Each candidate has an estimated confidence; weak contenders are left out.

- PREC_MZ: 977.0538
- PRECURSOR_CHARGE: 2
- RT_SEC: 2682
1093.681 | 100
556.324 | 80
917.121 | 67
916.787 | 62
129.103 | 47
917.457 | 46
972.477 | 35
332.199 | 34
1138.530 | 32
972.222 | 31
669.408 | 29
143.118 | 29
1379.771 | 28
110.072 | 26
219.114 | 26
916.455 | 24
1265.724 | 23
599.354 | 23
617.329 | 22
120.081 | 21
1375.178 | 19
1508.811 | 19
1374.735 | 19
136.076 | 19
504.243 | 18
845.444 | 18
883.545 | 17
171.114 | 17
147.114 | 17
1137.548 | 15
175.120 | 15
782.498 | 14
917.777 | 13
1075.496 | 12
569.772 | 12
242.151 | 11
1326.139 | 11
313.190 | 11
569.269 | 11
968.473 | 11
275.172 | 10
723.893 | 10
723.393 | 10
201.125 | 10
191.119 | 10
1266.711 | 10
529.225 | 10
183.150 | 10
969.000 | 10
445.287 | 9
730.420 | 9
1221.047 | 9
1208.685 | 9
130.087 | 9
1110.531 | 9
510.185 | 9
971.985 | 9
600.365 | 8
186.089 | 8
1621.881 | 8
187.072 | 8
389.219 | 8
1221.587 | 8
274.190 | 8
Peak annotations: 175.120 y1+, 274.190 y2+, 556.324 y5+, 669.408 y6+, 782.498 y7+, 883.545 y8+, 1093.681 y10+, 1265.724 y12+, 1379.771 y13+, 1508.811 y14+, 1621.881 y15+, 219.114 b2+, 332.199 b3+, 445.287 b4+, 191.119 a2+, 120.081 Imm-F
Sequence: AFILENGDPLTLLPQGVR - confident
PTMs: none
Calculated monoisotopic mass: 1952.0731 Da
From protein: Ribonuclease J (rnj, Q72DQ3)
Residues: 415-432

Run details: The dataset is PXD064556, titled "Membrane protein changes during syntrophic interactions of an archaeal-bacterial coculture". Species listed for the study: Nitratidesulfovibrio vulgaris str. Hildenborough and Methanococcus maripaludis S2. Peptides were produced with trypsin as the protease. Run on Orbitrap Exploris 480, fragmented with HCD.